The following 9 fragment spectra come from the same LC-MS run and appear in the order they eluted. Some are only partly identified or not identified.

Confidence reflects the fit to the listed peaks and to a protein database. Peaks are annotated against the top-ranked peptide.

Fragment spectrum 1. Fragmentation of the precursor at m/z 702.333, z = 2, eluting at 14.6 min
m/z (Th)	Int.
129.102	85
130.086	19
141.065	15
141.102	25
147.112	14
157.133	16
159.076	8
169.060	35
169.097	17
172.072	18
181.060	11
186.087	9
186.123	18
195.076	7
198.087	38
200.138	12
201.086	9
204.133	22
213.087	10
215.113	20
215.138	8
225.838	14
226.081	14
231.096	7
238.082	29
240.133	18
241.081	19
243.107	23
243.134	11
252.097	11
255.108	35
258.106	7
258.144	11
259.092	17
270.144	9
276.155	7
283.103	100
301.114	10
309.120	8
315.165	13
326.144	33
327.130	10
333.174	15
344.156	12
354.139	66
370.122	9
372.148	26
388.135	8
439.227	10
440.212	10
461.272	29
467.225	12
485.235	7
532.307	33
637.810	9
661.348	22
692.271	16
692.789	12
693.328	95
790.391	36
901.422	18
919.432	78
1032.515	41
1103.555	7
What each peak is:
- 129.102: y1-H2O
- 130.086: y1-NH3
- 147.112: y1
- 159.076: a2
- 169.060: b2-H2O
- 172.072: GGG internal
- 186.087: GGA internal
- 201.086: EA internal
- 215.138: IE-CO internal
- 226.081: b3-H2O
- 231.096: EE-CO internal
- 241.081: EE-H2O internal
- 243.107: GGGA internal
- 243.134: IE internal
- 258.144: y2-H2O
- 259.092: EE internal
- 276.155: y2
- 283.103: b4-H2O
- 301.114: b4
- 315.165: K[Carbamidomethyl]E internal
- 344.156: a5
- 354.139: b5-H2O
- 370.122: EEE-H2O internal
- 372.148: b5
- 388.135: EEE internal
- 461.272: y3
- 467.225: b6-H2O
- 485.235: b6
- 532.307: y4
- 637.810: y12++
- 661.348: y5
- 693.328: parent-H2O++
- 790.391: y6
- 901.422: y7-H2O
- 919.432: y7
- 1032.515: y8
- 1103.555: y9
Peptide candidates: {"EGGGAIEEEAK[Carbamidomethyl]EK": "55%", "EGGGAIEEEAKE[Carbamidomethyl]K": "20%", "none of these": "25%"}
The doubt is over which residue is modified.
Precursor neutral mass: 1402.651 Da

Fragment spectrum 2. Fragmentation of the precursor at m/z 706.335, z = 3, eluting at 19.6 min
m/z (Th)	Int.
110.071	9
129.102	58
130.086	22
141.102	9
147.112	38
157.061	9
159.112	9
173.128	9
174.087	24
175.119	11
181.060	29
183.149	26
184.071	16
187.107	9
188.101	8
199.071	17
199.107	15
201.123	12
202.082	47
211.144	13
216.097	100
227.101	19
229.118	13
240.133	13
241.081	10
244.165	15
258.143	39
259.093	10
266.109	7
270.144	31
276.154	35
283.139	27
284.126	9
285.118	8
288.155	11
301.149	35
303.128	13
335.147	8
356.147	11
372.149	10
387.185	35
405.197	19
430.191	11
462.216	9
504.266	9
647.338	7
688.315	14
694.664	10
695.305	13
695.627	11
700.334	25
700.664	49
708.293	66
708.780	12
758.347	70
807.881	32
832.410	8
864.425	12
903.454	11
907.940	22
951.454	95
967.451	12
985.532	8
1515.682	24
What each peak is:
- 129.102: y1-H2O
- 130.086: y1-NH3
- 147.112: y1
- 173.128: SI-CO internal
- 188.101: a2
- 199.071: b2-NH3
- 199.107: PE-CO internal
- 201.123: SI internal
- 216.097: b2
- 227.101: PE internal
- 241.081: EE-H2O internal
- 258.143: y2-H2O
- 259.093: EE internal
- 270.144: SSI-H2O internal
- 276.154: y2
- 285.118: b3-H2O
- 288.155: SSI internal
- 303.128: b3
- 372.149: b4-H2O
- 387.185: y3-H2O
- 405.197: y3
- 462.216: y4
- 647.338: y5
- 700.334: parent-H2O+++
- 700.664: parent-NH3+++
- 758.347: y13++
- 807.881: y14++
- 832.410: y7
- 864.425: y15++
- 903.454: y8
- 907.940: y16++
- 951.454: y17++
- 1515.682: y13
Peptide candidates: {"SQSSIVPEEEQAANK[Carbamidomethyl]GEEK": "75%", "none of these": "25%"}
Precursor neutral mass: 2115.983 Da

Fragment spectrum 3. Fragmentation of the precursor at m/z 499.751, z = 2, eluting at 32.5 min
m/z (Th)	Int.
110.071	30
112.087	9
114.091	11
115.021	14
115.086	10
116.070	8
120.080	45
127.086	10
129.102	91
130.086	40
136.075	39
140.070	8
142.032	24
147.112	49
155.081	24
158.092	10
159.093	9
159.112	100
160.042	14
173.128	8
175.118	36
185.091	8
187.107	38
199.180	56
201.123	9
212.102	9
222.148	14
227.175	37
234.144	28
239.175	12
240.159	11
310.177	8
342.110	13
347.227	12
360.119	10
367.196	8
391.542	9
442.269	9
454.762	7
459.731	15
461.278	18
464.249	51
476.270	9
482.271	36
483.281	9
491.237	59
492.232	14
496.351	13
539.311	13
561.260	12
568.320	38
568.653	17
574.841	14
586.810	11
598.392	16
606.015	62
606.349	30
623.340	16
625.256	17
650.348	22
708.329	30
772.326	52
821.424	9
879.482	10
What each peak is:
- 112.087: immonium R-NH3
- 120.080: immonium F
- 158.092: y1-NH3
- 175.118: y1
- 199.180: a2
- 227.175: b2
- 461.278: b4
- 491.237: parent-NH3++
- 561.260: y5-CH4SO
- 625.256: y5
- 708.329: y6-CH4SO
- 772.326: y6
Peptide candidates: {"ILFSSEM[Oxidation]R": "60%", "none of these": "40%"}
Precursor neutral mass: 997.487 Da

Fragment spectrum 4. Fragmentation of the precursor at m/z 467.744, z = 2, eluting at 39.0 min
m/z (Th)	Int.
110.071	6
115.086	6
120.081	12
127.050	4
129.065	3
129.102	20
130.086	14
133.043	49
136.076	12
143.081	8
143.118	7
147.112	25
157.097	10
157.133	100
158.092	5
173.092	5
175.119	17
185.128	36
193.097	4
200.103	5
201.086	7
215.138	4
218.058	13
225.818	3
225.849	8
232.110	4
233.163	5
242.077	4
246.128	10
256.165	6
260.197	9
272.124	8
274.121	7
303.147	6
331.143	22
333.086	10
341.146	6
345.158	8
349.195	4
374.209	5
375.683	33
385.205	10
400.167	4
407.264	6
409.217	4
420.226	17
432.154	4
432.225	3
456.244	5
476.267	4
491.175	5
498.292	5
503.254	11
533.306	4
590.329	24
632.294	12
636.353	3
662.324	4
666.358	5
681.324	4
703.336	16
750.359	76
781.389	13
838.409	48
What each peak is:
- 129.102: y1-H2O
- 130.086: y1-NH3
- 133.043: immonium C(cam)
- 147.112: y1
- 157.133: a2
- 185.128: b2
- 218.058: C[Carbamidomethyl]G internal
- 260.197: y2
- 274.121: IC[Carbamidomethyl] internal
- 331.143: IC[Carbamidomethyl]G internal
- 345.158: b3
- 375.683: y6++
- 420.226: y3
- 432.225: y7++
- 491.175: C[Carbamidomethyl]GIC[Carbamidomethyl] internal
- 533.306: y4
- 590.329: y5
- 750.359: y6
Peptide candidates: {"AIC[Carbamidomethyl]GIC[Carbamidomethyl]LK": "99%"}
Precursor neutral mass: 933.473 Da

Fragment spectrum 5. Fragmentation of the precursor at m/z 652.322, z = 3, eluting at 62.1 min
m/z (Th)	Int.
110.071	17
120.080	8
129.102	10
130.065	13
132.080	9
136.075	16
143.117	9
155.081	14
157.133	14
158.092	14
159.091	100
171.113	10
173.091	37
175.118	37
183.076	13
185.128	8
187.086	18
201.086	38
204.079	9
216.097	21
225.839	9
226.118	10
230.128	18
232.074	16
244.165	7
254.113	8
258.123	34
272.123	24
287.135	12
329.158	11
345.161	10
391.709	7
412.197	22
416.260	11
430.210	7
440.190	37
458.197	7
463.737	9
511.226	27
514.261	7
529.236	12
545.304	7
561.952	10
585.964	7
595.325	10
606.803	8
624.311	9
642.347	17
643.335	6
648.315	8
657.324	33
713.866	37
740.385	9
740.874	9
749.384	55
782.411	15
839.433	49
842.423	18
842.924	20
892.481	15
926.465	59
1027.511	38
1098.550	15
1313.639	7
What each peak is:
- 157.133: AI-CO internal
- 158.092: y1-NH3
- 159.091: immonium W
- 173.091: a2
- 175.118: y1
- 183.076: b2-H2O
- 185.128: AI internal
- 201.086: b2
- 216.097: TN internal
- 230.128: AW-CO internal
- 254.113: b3-H2O
- 258.123: AW internal
- 272.123: b3
- 287.135: TNA internal
- 329.158: AAW internal
- 391.709: y7++
- 416.260: y3
- 430.210: a4
- 440.190: b4-H2O
- 458.197: b4
- 463.737: y9++
- 511.226: b5-H2O
- 514.261: y10++
- 529.236: b5
- 545.304: y4
- 561.952: y16+++
- 606.803: y12++
- 624.311: b6-H2O
- 648.315: y13-H2O++
- 657.324: y13++
- 713.866: y14++
- 740.385: y15-H2O++
- 740.874: y15-NH3++
- 749.384: y15++
- 782.411: y7
- 839.433: y8
- 842.423: y16++
- 842.924: y16++ 13C
- 926.465: y9
- 1027.511: y10
- 1098.550: y11
- 1313.639: y13
Peptide candidates: {"EAAWAITNATSGGT[Dehydrated]PEQIR": "85%", "none of these": "15%"}
Precursor neutral mass: 1953.944 Da

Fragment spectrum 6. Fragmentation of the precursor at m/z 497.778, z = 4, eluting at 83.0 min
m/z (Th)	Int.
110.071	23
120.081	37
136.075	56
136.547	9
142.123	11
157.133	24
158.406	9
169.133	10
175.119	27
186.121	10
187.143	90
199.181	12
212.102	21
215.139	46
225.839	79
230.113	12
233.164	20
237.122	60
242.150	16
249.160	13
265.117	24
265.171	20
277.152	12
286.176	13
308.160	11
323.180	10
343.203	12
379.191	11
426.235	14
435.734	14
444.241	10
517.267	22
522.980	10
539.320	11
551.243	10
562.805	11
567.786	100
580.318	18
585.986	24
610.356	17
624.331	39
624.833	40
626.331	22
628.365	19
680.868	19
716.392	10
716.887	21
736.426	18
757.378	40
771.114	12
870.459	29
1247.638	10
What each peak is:
- 110.071: immonium H
- 136.075: immonium Y
- 175.119: y1
- 187.143: a2
- 212.102: QT-H2O internal
- 215.139: b2
- 230.113: QT internal
- 237.122: TY-CO internal
- 242.150: IQ internal
- 249.160: YL-CO internal
- 265.117: TY internal
- 277.152: YL internal
- 286.176: TIA internal
- 323.180: H[Carbamidomethyl]K internal
- 343.203: b3
- 379.191: y5++
- 426.235: b4-H2O
- 435.734: y6++
- 444.241: b4
- 517.267: y7++
- 539.320: b5-H2O
- 567.786: y8++
- 610.356: b6-H2O
- 624.331: y9++
- 624.833: y9++ 13C
- 626.331: y4
- 628.365: b6
- 680.868: y10++
- 716.392: y11++
- 757.378: y5
- 870.459: y6
- 1247.638: y9
Peptide candidates: {"TIQTIALITYLMEH[Carbamidomethyl]KR": "35%", "TIQTIALITYLMEHK[Carbamidomethyl]R": "30%", "TIQTIALITYLME[Carbamidomethyl]HKR": "10%", "none of these": "25%"}
The doubt is over which residue is modified.
Precursor neutral mass: 1987.083 Da

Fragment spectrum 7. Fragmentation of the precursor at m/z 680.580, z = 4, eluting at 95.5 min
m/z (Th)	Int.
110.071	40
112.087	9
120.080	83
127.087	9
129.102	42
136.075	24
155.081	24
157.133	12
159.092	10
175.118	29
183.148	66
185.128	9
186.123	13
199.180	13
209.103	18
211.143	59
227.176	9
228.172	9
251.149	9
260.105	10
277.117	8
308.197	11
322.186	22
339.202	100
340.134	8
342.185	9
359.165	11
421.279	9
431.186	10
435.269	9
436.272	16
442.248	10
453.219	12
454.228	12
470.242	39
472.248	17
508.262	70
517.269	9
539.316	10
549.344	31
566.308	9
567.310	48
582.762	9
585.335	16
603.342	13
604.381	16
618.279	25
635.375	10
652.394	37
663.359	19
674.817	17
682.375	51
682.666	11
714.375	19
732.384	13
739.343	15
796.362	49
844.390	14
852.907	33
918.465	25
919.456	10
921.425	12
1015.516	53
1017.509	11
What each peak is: none made
Peptide candidates: none found
Precursor neutral mass: 2718.291 Da

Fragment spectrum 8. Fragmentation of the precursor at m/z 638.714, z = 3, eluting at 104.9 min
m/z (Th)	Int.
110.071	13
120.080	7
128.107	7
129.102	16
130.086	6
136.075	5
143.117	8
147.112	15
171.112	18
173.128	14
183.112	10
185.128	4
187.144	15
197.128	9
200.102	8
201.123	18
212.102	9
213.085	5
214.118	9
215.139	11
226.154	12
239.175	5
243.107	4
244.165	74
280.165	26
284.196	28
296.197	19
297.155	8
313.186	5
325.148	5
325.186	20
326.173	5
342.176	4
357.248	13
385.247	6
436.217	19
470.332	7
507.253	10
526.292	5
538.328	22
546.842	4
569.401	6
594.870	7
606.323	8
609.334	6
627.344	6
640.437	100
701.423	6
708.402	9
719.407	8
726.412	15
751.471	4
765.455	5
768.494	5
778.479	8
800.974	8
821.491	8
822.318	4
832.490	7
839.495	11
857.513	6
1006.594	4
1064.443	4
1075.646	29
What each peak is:
- 129.102: y1-H2O
- 130.086: y1-NH3
- 143.117: AV-CO internal
- 147.112: y1
- 171.112: AV internal
- 173.128: a2
- 183.112: b2-H2O
- 185.128: IA internal
- 187.144: TI-CO internal
- 197.128: TI-H2O internal
- 200.102: AQ internal
- 201.123: b2
- 214.118: GGV internal
- 215.139: TI internal
- 226.154: y2-H2O
- 243.107: QGG internal
- 244.165: y2
- 284.196: AVL internal
- 296.197: b3-H2O
- 313.186: IAQ internal
- 342.176: QGGV internal
- 357.248: y3
- 385.247: b4
- 436.217: PN[Ammonia-loss]IQ internal
- 470.332: y4
- 507.253: PN[Ammonia-loss]IQA internal
- 538.328: y10++
- 569.401: y5
- 594.870: y11++
- 606.323: PN[Ammonia-loss]IQAV internal
- 609.334: b7-H2O
- 627.344: b7
- 640.437: y6
- 701.423: y14++
- 708.402: b8-H2O
- 726.412: b8
- 751.471: y7-NH3
- 765.455: y15++
- 768.494: y7
- 800.974: y16++
- 821.491: b9-H2O
- 839.495: b9
- 857.513: y17++
- 1075.646: y10
Peptide candidates: {"VTIAQGGVLPN[Ammonia-loss]IQAVLLPK": "70%", "none of these": "30%"}
Precursor neutral mass: 1913.120 Da

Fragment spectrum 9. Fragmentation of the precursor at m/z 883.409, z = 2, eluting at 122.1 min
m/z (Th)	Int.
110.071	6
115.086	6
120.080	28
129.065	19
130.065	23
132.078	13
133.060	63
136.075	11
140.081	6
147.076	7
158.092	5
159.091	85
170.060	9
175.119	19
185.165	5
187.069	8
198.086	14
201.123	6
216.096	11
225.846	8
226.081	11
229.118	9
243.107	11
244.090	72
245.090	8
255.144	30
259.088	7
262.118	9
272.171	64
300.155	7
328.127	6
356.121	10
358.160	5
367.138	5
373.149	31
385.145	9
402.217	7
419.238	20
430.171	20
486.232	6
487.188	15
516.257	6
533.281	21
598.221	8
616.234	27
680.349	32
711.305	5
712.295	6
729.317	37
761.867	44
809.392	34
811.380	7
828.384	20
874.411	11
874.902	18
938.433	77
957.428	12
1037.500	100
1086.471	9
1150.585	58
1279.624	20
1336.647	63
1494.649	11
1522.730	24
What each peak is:
- 120.080: immonium F
- 158.092: y1-NH3
- 159.091: immonium W
- 175.119: y1
- 187.069: GE internal
- 201.123: VE-CO internal
- 216.096: a2
- 226.081: b2-H2O
- 229.118: VE internal
- 244.090: b2
- 255.144: y2-NH3
- 262.118: FN internal
- 272.171: y2
- 300.155: GEI internal
- 358.160: VEE internal
- 373.149: WGE internal
- 402.217: y3-NH3
- 419.238: y3
- 430.171: b3
- 486.232: WGEI internal
- 487.188: b4
- 516.257: y4-NH3
- 533.281: y4
- 598.221: b5-H2O
- 616.234: b5
- 680.349: y5
- 711.305: b6-H2O
- 712.295: b6-NH3
- 729.317: b6
- 761.867: y12++
- 809.392: y6
- 828.384: b7
- 874.411: parent-H2O++
- 874.902: parent-NH3++
- 938.433: y7
- 957.428: b8
- 1037.500: y8
- 1086.471: b9
- 1150.585: y9
- 1279.624: y10
- 1336.647: y11
- 1494.649: b12
- 1522.730: y12
Peptide candidates: {"N[Deamidated]QWGEIVEEFNFPR": "95%"}
Precursor neutral mass: 1764.803 Da

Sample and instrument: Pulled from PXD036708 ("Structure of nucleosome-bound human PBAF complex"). Sampled organism(s): Homo sapiens. Sample details: strain: Expi293F; material: purified recombinant PBAF complex bound to acetylated nucleosome; treatment: DSS cross-linking with ADP-BeF3. The proteins underwent trypsin digestion. Setup: Q Exactive, HCD.